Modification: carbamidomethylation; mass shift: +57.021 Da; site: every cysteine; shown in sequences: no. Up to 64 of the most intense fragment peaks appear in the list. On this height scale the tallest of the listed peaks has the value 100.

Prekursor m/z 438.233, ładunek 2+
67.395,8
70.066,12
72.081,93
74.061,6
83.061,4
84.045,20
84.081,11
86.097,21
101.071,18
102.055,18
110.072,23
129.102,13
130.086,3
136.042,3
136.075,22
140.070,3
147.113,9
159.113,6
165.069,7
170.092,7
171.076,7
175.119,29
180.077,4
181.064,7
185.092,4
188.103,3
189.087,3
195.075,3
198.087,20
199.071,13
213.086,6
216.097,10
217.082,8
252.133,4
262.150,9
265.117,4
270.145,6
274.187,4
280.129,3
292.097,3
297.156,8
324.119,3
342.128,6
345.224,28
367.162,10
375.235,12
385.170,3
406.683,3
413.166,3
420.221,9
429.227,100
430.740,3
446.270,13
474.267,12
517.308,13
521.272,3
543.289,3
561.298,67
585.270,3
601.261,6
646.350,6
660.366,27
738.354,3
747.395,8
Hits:
  QSVSEAVR: firm
PTMs: none | Chemical formula: C35H62N12O14 | Calculated mass: 874.4508 Da | Bond coverage: 7 of 7 | Measured neutral mass: 874.451 Da
Matched peaks:
67.395,8 ?
70.066,12 ?
72.081,93 imm. V
74.061,6 ?
83.061,4 ?
84.045,20 imm. E-H2O
84.081,11 ?
86.097,21 ?
101.071,18 a1
102.055,18 imm. E
110.072,23 ?
129.102,13 ?
130.086,3 ?
136.042,3 ?
136.075,22 ?
140.070,3 ?
147.113,9 ?
159.113,6 ?
165.069,7 ?
170.092,7 ?
171.076,7 ?
175.119,29 y1
180.077,4 ?
181.064,7 ?
185.092,4 ?
188.103,3 a2
189.087,3 int. SE-CO
195.075,3 ?
198.087,20 b2-H2O
199.071,13 b2-NH3
213.086,6 ?
216.097,10 b2
217.082,8 int. SE
252.133,4 ?
262.150,9 ?
265.117,4 ?
270.145,6 ?
274.187,4 y2
280.129,3 ?
292.097,3 ?
297.156,8 b3-H2O
324.119,3 ?
342.128,6 ?
345.224,28 y3
367.162,10 ?
375.235,12 ?
385.170,3 b4-NH3
406.683,3 ?
413.166,3 ?
420.221,9 ?
429.227,100 precursor-H2O(2+)
430.740,3 ?
446.270,13 ?
474.267,12 y4
517.308,13 ?
521.272,3 ?
543.289,3 y5-H2O
561.298,67 y5
585.270,3 ?
601.261,6 ?
646.350,6 ?
660.366,27 y6
738.354,3 ?
747.395,8 y7

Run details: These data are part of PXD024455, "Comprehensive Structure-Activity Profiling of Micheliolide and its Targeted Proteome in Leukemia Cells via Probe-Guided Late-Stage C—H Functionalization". The sample is from Homo sapiens. Experimental condition: strain: M9-ENL1; material: cell lysate; extract: neutravidin pull-down with biotinylated micheliolide probe. The sample was digested using trypsin. Which instrument and fragmentation? Q Exactive Plus and HCD.